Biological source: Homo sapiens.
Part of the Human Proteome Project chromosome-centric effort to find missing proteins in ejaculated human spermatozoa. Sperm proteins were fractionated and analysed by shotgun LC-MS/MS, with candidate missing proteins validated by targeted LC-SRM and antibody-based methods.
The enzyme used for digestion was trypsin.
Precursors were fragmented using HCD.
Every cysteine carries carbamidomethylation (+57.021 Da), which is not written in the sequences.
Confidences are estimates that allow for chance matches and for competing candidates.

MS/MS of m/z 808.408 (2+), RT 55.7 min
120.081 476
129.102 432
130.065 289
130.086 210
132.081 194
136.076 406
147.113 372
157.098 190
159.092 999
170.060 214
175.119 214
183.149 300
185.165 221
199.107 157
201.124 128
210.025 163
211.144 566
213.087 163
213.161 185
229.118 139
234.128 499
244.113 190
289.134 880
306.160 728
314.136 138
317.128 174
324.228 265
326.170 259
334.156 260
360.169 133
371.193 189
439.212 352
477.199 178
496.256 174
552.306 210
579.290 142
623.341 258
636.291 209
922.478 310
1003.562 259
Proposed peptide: WFATTSWIAIYEK (confidence 90%)
Modifications: none; Chemical formula: C80H110N16O20; Share of listed intensity explained: 37%; Bonds covered: 4 of 12; Protein: cAMP-dependent protein kinase catalytic subunit gamma (PRKACG, P22612); Taxon: Homo sapiens
Matched peaks:
- 159.092: W immonium
- 306.160: a2
- 120.081: F immonium
- 129.102: y1-H2O
- 136.076: Y immonium
- 147.113: y1
- 334.156: b2
- 623.341: y5
- 552.306: y4
- 130.086: y1-NH3